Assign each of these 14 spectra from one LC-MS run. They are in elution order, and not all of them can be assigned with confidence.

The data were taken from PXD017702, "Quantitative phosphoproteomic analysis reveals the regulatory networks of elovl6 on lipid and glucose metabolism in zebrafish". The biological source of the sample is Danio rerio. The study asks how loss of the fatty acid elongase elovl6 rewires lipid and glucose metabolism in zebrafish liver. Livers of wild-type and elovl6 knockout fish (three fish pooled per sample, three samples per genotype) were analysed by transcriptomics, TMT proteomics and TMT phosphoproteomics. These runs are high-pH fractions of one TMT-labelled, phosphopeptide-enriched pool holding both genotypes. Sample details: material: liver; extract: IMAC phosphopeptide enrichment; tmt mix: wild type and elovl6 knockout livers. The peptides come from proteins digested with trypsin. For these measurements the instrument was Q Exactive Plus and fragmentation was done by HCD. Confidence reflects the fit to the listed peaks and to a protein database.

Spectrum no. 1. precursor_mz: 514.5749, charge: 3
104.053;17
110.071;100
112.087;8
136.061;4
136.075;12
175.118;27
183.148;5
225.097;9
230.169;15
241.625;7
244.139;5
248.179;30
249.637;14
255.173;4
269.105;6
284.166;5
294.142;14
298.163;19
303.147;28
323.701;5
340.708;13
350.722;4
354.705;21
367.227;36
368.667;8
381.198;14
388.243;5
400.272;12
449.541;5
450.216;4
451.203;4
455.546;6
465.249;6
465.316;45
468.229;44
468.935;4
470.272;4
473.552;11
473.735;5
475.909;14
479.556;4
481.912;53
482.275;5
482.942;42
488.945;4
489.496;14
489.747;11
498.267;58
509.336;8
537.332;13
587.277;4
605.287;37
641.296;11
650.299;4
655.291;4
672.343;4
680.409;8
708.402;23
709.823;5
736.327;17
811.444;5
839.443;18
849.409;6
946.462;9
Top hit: [TMT6plex]-HMPLMHSHS[Phospho]R (0.98)
PTMs: a TMT 6/10/11-plex tag on the N-terminus and phosphorylation on S9
Molecular formula: C59[13C]4H102N20[15N]O18PS2
Intensity explained: 64%
Bond coverage: 6 of 9
Source protein: SH3 and multiple ankyrin repeat domains protein 3 isoform X1 (shank3a, A0AC58HWG2)
Residues the ladder does not order: H6-S9
Marked peaks: 104.05 [imm(M)]; 110.07 [imm(H)]; 112.09 [imm(R-NH3)]; 175.12 [y1]; 225.10 [internal HS]; 230.17 [tag ion]; 244.14 [y2-H3PO4]; 249.64 [b2++]; 269.11 [internal MH]; 298.16 [b3++]; 303.15 [y5-H3PO4++]; 354.71 [b4++]; 367.23 [b1]; 368.67 [y6-H3PO4++]; 381.20 [y3-H3PO4]; 468.23 [y4-H3PO4]; 470.27 [a2]; 473.74 [y8-H3PO4++]; 481.91 [precursor-H3PO4+++]; 498.27 [b2]; 605.29 [y5-H3PO4]; 680.41 [a4]; 708.40 [b4]; 736.33 [y6-H3PO4]; 811.44 [a5]; 839.44 [b5]; 849.41 [y7-H3PO4]; 946.46 [y8-H3PO4]

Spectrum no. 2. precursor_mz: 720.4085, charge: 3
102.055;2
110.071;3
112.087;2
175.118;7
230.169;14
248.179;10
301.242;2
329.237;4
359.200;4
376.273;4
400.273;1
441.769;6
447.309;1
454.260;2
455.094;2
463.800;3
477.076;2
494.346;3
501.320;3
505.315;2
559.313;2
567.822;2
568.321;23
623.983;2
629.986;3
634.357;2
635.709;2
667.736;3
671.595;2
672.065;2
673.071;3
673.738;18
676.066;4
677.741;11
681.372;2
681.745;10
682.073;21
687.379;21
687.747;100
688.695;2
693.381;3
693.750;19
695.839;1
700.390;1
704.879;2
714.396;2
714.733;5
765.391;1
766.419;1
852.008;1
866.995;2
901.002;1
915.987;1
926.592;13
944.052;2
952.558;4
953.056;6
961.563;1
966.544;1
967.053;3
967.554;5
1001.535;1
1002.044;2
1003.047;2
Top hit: [TMT6plex]-VATPQRPSS[Phospho]PIK[TMT6plex]PSR (0.95)
PTMs: a TMT 6/10/11-plex tag on the N-terminus, phosphorylation on S9 and a TMT 6/10/11-plex tag on K12
Molecular formula: C86[13C]8H162N25[15N]2O28P
Intensity explained: 51%
Bond coverage: 7 of 14
Source protein: Bromodomain-containing protein 1b isoform X1 (brd1b, A0A8M2BA66)
Residues the ladder does not order: P4-R6, P7-S9, P10-K12, P13-S14
Marked peaks: 112.09 [imm(R-NH3)]; 175.12 [y1]; 230.17 [tag ion]; 301.24 [a1]; 329.24 [b1]; 359.20 [y3]; 400.27 [b2]; 441.77 [b6++]; 463.80 [y6++]; 501.32 [b3]; 568.32 [b9-H3PO4++]; 687.75 [precursor-H3PO4+++]; 714.40 [precursor-H2O+++]; 714.73 [precursor-NH3+++]; 852.01 [b12-H3PO4++]; 867.00 [y14-H3PO4++]; 901.00 [b12++]; 915.99 [y14++]; 926.59 [y6]; 944.05 [b14-H3PO4++]; 961.56 [b7-H2O]

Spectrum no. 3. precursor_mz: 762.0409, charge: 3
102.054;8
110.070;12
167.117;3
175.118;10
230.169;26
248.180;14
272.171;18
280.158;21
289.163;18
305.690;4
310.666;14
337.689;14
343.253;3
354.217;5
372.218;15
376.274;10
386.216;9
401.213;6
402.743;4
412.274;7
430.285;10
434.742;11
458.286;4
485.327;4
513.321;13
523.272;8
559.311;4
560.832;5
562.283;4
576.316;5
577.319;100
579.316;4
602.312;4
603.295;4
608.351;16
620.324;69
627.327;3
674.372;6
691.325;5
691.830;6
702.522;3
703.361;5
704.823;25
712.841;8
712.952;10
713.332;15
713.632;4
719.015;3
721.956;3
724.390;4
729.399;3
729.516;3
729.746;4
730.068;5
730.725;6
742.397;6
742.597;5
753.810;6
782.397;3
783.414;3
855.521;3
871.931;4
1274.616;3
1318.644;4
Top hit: [TMT6plex]-LSM[Oxidation]PPPPTTTNTT[Phospho]PPHNR (0.95)
PTMs: a TMT 6/10/11-plex tag on the N-terminus, oxidation on M3 and phosphorylation on T13
Molecular formula: C92[13C]4H156N26[15N]O33PS
Intensity explained: 48%
Bond coverage: 8 of 17
Source protein: Ral GTPase-activating protein subunit beta (ralgapb, A0A8M9Q110)
Residues the ladder does not order: P5-T13, P15-H16
Marked peaks: 110.07 [imm(H)]; 175.12 [y1]; 230.17 [tag ion]; 289.16 [y2]; 310.67 [y5++]; 343.25 [b1]; 412.27 [b2-H2O]; 430.29 [b2]; 513.32 [b3-CH4SO]; 523.27 [y4]; 559.31 [b3-H2O]; 577.32 [b3]; 603.30 [y5-NH3]; 620.32 [y5]; 674.37 [b4]; 703.36 [y6-H3PO4]; 1318.64 [y12-H3PO4]

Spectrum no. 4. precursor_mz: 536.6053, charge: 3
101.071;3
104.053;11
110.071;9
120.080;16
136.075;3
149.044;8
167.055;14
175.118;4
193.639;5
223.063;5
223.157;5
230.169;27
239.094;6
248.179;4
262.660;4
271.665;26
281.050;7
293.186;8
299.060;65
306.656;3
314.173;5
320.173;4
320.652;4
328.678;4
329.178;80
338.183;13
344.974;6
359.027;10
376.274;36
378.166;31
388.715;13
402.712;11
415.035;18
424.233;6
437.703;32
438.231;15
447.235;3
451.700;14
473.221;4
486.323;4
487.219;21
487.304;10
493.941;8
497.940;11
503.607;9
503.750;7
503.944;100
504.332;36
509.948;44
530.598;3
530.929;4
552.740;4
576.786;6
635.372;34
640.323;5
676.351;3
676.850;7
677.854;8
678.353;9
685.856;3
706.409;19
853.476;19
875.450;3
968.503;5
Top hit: [TMT6plex]-RSS[Phospho]DFAMQK[TMT6plex] (0.80); [TMT6plex]-RS[Phospho]SDFAMQK[TMT6plex] (0.20)
The site of the modification is ambiguous.
Source protein: PDZ and LIM domain protein 2 (pdlim2, A0A8M3AVD9)
Marked peaks for the leading candidate: 101.07 [imm(Q)]; 104.05 [imm(M)]; 120.08 [imm(F)]; 193.64 [b1++]; 230.17 [tag ion]; 271.67 [b3-H3PO4++]; 320.65 [b3++]; 329.18 [b4-H3PO4++]; 376.27 [y1]; 378.17 [b4++]; 402.71 [b5-H3PO4++]; 438.23 [b6-H3PO4++]; 451.70 [b5++]; 486.32 [y2-H2O]; 487.22 [b6++]; 487.30 [y2-NH3]; 503.75 [b7-H3PO4++]; 503.94 [precursor-H3PO4+++]; 504.33 [y2]; 530.60 [precursor-H2O+++]; 530.93 [precursor-NH3+++]; 552.74 [b7++]; 635.37 [y3]; 706.41 [y4]; 853.48 [y5]; 875.45 [b6-H3PO4]; 968.50 [y6]

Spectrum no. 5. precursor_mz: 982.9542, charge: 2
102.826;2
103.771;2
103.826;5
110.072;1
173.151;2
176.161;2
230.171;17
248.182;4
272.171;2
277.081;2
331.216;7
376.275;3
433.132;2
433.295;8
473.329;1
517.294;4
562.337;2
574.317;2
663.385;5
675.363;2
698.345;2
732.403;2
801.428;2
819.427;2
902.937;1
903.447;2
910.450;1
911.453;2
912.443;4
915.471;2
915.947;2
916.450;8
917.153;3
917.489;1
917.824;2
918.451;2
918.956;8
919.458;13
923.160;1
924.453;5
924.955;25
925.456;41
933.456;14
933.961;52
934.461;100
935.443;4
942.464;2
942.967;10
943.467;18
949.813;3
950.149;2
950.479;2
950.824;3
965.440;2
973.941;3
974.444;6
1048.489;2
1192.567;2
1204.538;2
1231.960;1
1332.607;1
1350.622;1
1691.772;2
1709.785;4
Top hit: [TMT6plex]-TWGTGSDNSS[Phospho]TEGK[TMT6plex] (0.75); [TMT6plex]-TWGTGSDNS[Phospho]STEGK[TMT6plex] (0.20)
The site of the modification is ambiguous.
Source protein: Synaptosomal-associated protein (snap23.1, A0A8M2B5L7)
Marked peaks for the leading candidate: 230.17 [tag ion]; 331.22 [b1]; 376.28 [y1]; 433.30 [y2]; 517.29 [b2]; 562.34 [y3]; 574.32 [b3]; 663.39 [y4]; 675.36 [b4]; 732.40 [y5-H3PO4]; 933.96 [precursor-H3PO4++]; 934.46 [precursor-H3PO4++ isotope]; 973.94 [precursor-H2O++]; 974.44 [precursor-NH3++]; 1048.49 [b8]; 1192.57 [y10-H3PO4]; 1204.54 [b10-H3PO4]; 1350.62 [y12-H3PO4]

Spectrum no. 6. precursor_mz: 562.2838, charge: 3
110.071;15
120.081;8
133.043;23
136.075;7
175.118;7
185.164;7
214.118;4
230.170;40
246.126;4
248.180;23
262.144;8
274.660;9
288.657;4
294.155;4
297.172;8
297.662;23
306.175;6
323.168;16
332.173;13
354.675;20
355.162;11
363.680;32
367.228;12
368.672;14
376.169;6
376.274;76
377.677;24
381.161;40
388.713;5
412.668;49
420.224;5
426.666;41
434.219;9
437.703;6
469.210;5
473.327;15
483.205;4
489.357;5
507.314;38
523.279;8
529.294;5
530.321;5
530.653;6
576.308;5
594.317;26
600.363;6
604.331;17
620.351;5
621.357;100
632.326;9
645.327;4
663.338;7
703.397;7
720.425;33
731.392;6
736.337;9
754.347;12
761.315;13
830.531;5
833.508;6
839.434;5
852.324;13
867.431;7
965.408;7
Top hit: [TMT6plex]-HSS[Phospho]AC[Carbamidomethyl]LVNMK[TMT6plex] (0.50); [TMT6plex]-HS[Phospho]SAC[Carbamidomethyl]LVNMK[TMT6plex] (0.50)
The site of the modification is ambiguous.
Source protein: SH2 domain-containing adapter protein F isoform X1 (zgc:158464, A0AC58HUL0)
Marked peaks for the leading candidate: 110.07 [imm(H)]; 133.04 [imm(C(cam))]; 214.12 [internal VN]; 230.17 [tag ion]; 262.14 [b3-H3PO4++]; 297.66 [b4-H3PO4++]; 367.23 [b1]; 376.27 [y1]; 377.68 [b5-H3PO4++]; 426.67 [b5++]; 434.22 [b6-H3PO4++]; 483.21 [b6++]; 507.31 [y2]; 523.28 [b3-H3PO4]; 594.32 [b4-H3PO4]; 604.33 [y3-NH3]; 621.36 [y3]; 703.40 [y4-NH3]; 720.43 [y4]; 754.35 [b5-H3PO4]; 833.51 [y5]; 852.32 [b5]; 867.43 [b6-H3PO4]; 965.41 [b6]

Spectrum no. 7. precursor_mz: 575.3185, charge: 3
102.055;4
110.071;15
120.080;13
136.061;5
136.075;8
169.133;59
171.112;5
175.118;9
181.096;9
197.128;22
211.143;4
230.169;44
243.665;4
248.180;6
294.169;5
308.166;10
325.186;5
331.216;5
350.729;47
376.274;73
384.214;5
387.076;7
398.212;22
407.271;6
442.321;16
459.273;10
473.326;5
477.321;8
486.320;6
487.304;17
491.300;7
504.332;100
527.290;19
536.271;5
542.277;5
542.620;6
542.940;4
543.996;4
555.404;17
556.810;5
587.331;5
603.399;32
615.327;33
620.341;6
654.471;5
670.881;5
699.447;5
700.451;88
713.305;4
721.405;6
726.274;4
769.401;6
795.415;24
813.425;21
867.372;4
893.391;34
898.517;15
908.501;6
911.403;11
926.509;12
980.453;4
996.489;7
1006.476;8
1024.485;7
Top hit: [TMT6plex]-TQSS[Phospho]PTLPVQK[TMT6plex] (0.50); [TMT6plex]-TQS[Phospho]SPTLPVQK[TMT6plex] (0.45)
The site of the modification is ambiguous.
Marked peaks for the leading candidate: 169.13 [internal PV-CO]; 197.13 [internal PV]; 211.14 [internal LP]; 230.17 [tag ion]; 325.19 [internal PVQ]; 331.22 [b1]; 350.73 [y4++]; 376.27 [y1]; 407.27 [y5++]; 459.27 [b2]; 486.32 [y2-H2O]; 487.30 [y2-NH3]; 504.33 [y2]; 603.40 [y3]; 615.33 [b4-H3PO4]; 700.45 [y4]; 713.31 [b4]; 813.43 [b6-H3PO4]; 893.39 [b6-H2O]; 911.40 [b6]; 926.51 [b7-H3PO4]; 996.49 [a7]; 1006.48 [b7-H2O]; 1024.49 [b7]

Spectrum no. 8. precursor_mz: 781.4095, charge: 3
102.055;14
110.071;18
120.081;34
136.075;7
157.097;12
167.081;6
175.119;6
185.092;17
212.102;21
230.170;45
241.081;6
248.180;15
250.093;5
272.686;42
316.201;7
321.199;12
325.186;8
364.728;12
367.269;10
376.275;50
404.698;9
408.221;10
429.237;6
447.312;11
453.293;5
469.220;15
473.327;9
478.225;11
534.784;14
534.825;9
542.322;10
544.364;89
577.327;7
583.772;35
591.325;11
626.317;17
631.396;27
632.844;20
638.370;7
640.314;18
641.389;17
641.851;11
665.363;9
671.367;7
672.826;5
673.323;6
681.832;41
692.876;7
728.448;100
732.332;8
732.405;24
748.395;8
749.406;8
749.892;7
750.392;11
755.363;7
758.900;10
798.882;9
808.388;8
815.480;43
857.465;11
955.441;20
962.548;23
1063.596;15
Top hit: [TMT6plex]-RSS[Phospho]VSEPNITFSPSPAK[TMT6plex] (0.60); [TMT6plex]-RS[Phospho]SVSEPNITFSPSPAK[TMT6plex] (0.40)
The site of the modification is ambiguous.
Source protein: E3 ubiquitin-protein ligase TRIP12 (trip12, F1RCR6)
Marked peaks for the leading candidate: 102.06 [imm(E)]; 120.08 [imm(F)]; 157.10 [internal SP-CO]; 167.08 [internal SP-H2O]; 185.09 [internal SP]; 212.10 [internal PN]; 230.17 [tag ion]; 272.69 [y3++]; 316.20 [y4++]; 321.20 [b4-H3PO4++]; 325.19 [internal PNI]; 364.73 [y5++]; 376.28 [y1]; 404.70 [b5-H2O++]; 429.24 [b6-H3PO4++]; 447.31 [y2]; 469.22 [b6-H2O++]; 478.23 [b6++]; 534.78 [b8-H3PO4++]; 542.32 [b3-H3PO4]; 544.36 [y3]; 583.77 [b8++]; 591.33 [b9-H3PO4++]; 631.40 [y4]; 641.39 [b4-H3PO4]; 641.85 [b10-H3PO4++]; 681.83 [b10-H2O++]; 728.45 [y5]; 750.39 [y12-NH3++]; 755.36 [b11-H2O++]; 798.88 [b12-H2O++]; 808.39 [b5-H2O]; 815.48 [y6]; 857.47 [b6-H3PO4]; 955.44 [b6]; 962.55 [y7]; 1063.60 [y8]

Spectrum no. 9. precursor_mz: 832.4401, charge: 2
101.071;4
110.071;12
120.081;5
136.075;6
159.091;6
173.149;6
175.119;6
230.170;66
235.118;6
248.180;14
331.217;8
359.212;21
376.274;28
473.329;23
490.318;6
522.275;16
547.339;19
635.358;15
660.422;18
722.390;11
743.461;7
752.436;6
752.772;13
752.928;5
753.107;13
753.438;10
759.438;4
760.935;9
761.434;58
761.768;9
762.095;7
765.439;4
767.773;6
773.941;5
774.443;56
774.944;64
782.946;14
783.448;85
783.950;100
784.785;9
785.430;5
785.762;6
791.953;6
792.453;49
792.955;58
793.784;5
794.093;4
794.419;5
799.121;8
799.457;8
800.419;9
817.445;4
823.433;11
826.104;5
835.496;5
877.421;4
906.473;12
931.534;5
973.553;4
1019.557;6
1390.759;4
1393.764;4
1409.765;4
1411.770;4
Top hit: [TMT6plex]-EYLSTT[Phospho]LGNK[TMT6plex] (0.95)
PTMs: a TMT 6/10/11-plex tag on the N-terminus, phosphorylation on T6 and a TMT 6/10/11-plex tag on K10
Molecular formula: C65[13C]8H121N14[15N]2O25P
Intensity explained: 43%
Bond coverage: 9 of 9
Source protein: Transcription factor E3b isoform X1 (tfe3b, A0AC58GQZ5)
Residues the ladder does not order: none
Marked peaks: 136.08 [imm(Y)]; 230.17 [tag ion]; 331.22 [a1]; 359.21 [b1]; 376.27 [y1]; 490.32 [y2]; 522.28 [b2]; 547.34 [y3]; 635.36 [b3]; 660.42 [y4]; 722.39 [b4]; 743.46 [y5-H3PO4]; 783.45 [precursor-H3PO4++]; 783.95 [precursor-H3PO4++ isotope]; 823.43 [b5]; 906.47 [b6-H3PO4]; 931.53 [y7-H3PO4]; 1019.56 [b7-H3PO4]

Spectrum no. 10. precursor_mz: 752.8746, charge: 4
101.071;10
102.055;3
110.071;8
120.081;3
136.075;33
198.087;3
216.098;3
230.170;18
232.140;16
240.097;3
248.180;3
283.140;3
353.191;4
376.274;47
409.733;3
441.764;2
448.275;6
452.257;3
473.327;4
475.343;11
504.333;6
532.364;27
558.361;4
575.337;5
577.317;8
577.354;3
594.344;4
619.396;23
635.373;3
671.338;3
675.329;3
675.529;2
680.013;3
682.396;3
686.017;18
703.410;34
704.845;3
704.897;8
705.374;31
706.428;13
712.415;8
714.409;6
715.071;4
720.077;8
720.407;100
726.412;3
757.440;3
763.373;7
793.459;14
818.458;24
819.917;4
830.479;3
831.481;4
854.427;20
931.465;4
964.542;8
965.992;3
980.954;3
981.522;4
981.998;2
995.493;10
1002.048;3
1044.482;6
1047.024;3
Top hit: [TMT6plex]-AFEQLYGSEDRLS[Phospho]PGQQSSSGVK[TMT6plex] (0.98)
PTMs: a TMT 6/10/11-plex tag on the N-terminus, phosphorylation on S13 and a TMT 6/10/11-plex tag on K23
Molecular formula: C121[13C]8H205N32[15N]2O46P
Intensity explained: 53%
Bond coverage: 14 of 22
Source protein: Nuclear receptor corepressor 2 isoform X1 (ncor2, A0AC58G7M0)
Residues the ladder does not order: A1-F2, G7-R11, S13-Q16
Marked peaks: 101.07 [imm(Q)]; 102.06 [imm(E)]; 120.08 [imm(F)]; 136.08 [imm(Y)]; 198.09 [internal QS-H2O]; 216.10 [internal QS]; 230.17 [tag ion]; 283.14 [internal PGQ]; 376.27 [y1]; 448.28 [b2]; 452.26 [y7-H2O++]; 475.34 [y2]; 532.36 [y3]; 577.32 [b3]; 619.40 [y4]; 705.37 [b4]; 706.43 [y5]; 763.37 [b11++]; 793.46 [y6]; 818.46 [b5]; 819.92 [b12++]; 854.43 [b13-H3PO4++]; 931.47 [b15-H3PO4++]; 981.52 [b6]; 995.49 [b16-H3PO4++]; 1044.48 [b16++]; 1047.02 [y18-H3PO4++]

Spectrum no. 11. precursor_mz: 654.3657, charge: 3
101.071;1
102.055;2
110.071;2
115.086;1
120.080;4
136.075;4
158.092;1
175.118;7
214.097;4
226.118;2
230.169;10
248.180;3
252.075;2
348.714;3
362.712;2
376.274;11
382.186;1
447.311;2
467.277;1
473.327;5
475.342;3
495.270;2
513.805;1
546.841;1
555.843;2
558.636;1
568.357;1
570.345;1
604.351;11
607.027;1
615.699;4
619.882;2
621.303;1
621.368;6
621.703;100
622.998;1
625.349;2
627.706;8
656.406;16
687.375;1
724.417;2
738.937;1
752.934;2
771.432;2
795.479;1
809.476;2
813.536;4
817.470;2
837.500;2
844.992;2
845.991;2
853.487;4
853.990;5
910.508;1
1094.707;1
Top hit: [TMT6plex]-PTQS[Phospho]VLVRDPSLLAR (0.65); [TMT6plex]-PT[Phospho]QSVLVRDPSLLAR (0.35)
The site of the modification is ambiguous.
Source protein: Peroxisomal membrane protein 2 (pxmp2, Q66HU7)
Marked peaks for the leading candidate: 101.07 [imm(Q)]; 158.09 [y1-NH3]; 175.12 [y1]; 230.17 [tag ion]; 513.81 [y9++]; 546.84 [b8-H3PO4++]; 570.35 [y10++]; 604.35 [b9-H3PO4++]; 619.88 [y11++]; 621.70 [precursor-H3PO4+++]; 625.35 [b4-H3PO4]; 656.41 [y6]; 724.42 [b5-H3PO4]; 752.93 [b12-H3PO4++]; 771.43 [y7]; 809.48 [b13-H3PO4++]; 837.50 [b6-H3PO4]; 844.99 [b14-H3PO4++]; 910.51 [y8-NH3]

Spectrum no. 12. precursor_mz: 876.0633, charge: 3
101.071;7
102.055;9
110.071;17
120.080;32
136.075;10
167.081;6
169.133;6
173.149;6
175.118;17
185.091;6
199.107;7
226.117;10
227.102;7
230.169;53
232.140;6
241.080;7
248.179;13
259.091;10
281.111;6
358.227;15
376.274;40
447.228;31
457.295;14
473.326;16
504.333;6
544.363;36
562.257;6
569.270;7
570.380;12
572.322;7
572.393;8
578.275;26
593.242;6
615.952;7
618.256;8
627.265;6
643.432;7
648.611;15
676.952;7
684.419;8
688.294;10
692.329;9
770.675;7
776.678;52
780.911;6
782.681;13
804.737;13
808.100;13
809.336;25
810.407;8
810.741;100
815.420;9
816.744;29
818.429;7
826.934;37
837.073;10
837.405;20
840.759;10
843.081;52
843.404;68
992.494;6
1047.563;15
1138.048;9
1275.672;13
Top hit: [TMT6plex]-QVINFTDLDERS[Phospho]IGS[Phospho]DSQGR (0.99)
PTMs: a TMT 6/10/11-plex tag on the N-terminus, phosphorylation on S12 and phosphorylation on S15
Molecular formula: C100[13C]4H171N30[15N]O44P2
Intensity explained: 32%
Bond coverage: 11 of 19
Source protein: Pericentriolar material 1 protein isoform X1 (pcm1, A0AC58GAP5)
Residues the ladder does not order: F5-D7, L8-D9, E10-R11, S12-S15, S17-Q18
Marked peaks: 101.07 [imm(Q)]; 102.06 [imm(E)]; 120.08 [imm(F)]; 175.12 [y1]; 230.17 [tag ion]; 232.14 [y2]; 358.23 [b1]; 447.23 [y4]; 457.30 [b2]; 562.26 [y5]; 570.38 [b3]; 627.27 [y11-H3PO4++]; 684.42 [b4]; 688.29 [y7-H3PO4]; 780.91 [b11++]; 815.42 [b12-H3PO4++]; 843.40 [precursor-H3PO4+++]; 1047.56 [b7]; 1275.67 [b9]

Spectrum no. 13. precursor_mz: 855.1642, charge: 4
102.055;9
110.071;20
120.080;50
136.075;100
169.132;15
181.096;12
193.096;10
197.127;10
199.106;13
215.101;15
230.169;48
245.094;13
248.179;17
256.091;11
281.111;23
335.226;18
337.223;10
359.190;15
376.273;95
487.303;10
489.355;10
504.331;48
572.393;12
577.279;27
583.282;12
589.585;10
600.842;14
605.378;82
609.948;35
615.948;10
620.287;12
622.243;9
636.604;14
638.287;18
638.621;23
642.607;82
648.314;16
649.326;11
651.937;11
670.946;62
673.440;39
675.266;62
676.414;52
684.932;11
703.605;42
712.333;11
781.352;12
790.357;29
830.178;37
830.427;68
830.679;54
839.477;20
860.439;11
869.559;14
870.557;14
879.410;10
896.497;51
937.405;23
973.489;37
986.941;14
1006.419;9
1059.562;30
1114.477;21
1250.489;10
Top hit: [TMT6plex]-M[Oxidation]GGEPLPHMNNSS[Phospho]PVVDASLYGYATQK[TMT6plex] (0.80); [TMT6plex]-M[Oxidation]GGEPLPHMNNS[Phospho]SPVVDASLYGYATQK[TMT6plex] (0.20)
The site of the modification is ambiguous.
Source protein: Far upstream element-binding protein 3 isoform X1 (fubp3, A0AC58JIU8)
Marked peaks for the leading candidate: 102.06 [imm(E)]; 110.07 [imm(H)]; 136.08 [imm(Y)]; 169.13 [internal PV-CO]; 197.13 [internal PV]; 215.10 [internal VD]; 230.17 [tag ion]; 376.27 [y1]; 487.30 [y2-NH3]; 504.33 [y2]; 605.38 [y3]; 620.29 [b4]; 676.41 [y4]; 712.33 [b11++]; 790.36 [b13-H3PO4++]; 830.43 [b6]; 839.48 [y5]; 896.50 [y6]; 937.41 [b15++]; 986.94 [b16++]; 1059.56 [y7]; 1114.48 [b19-H2O++]

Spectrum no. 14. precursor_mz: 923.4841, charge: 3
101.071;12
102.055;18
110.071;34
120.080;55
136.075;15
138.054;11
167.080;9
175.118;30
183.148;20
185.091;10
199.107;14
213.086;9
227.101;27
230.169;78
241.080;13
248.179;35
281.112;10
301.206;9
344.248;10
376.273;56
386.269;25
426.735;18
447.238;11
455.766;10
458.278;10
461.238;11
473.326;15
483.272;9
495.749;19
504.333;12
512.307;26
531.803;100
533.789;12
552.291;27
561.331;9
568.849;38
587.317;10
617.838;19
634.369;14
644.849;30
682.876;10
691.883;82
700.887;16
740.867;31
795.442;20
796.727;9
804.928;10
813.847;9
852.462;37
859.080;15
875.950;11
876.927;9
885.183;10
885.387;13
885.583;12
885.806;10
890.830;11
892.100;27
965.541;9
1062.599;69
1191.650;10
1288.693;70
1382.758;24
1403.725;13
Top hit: [TMT6plex]-RPAS[Phospho]TVSLLMDPEPLGPHTATIR (0.80); [TMT6plex]-RPAST[Phospho]VSLLMDPEPLGPHTATIR (0.15)
The site of the modification is ambiguous.
Source protein: Protein MTSS 1 isoform X1 (mtss1, A0AB32TQT7)
Marked peaks for the leading candidate: 102.06 [imm(E)]; 110.07 [imm(H)]; 175.12 [y1]; 185.09 [internal DP-CO]; 199.11 [internal PE-CO]; 213.09 [internal DP]; 227.10 [internal PE]; 230.17 [tag ion]; 386.27 [b1]; 426.74 [y8++]; 455.77 [b7-H3PO4++]; 461.24 [b6++]; 483.27 [y9++]; 495.75 [b7-H2O++]; 512.31 [b8-H3PO4++]; 531.80 [y10++]; 552.29 [b8-H2O++]; 561.33 [y5]; 568.85 [b9-H3PO4++]; 587.32 [y11-H2O++]; 617.84 [b9++]; 634.37 [b10-H3PO4++]; 644.85 [y12++]; 691.88 [b11-H3PO4++]; 740.87 [b11++]; 795.44 [y7]; 804.93 [b13-H3PO4++]; 852.46 [y8]; 965.54 [y9]; 1062.60 [y10]; 1191.65 [y11]; 1288.69 [y12]; 1382.76 [b11-H3PO4]; 1403.73 [y13]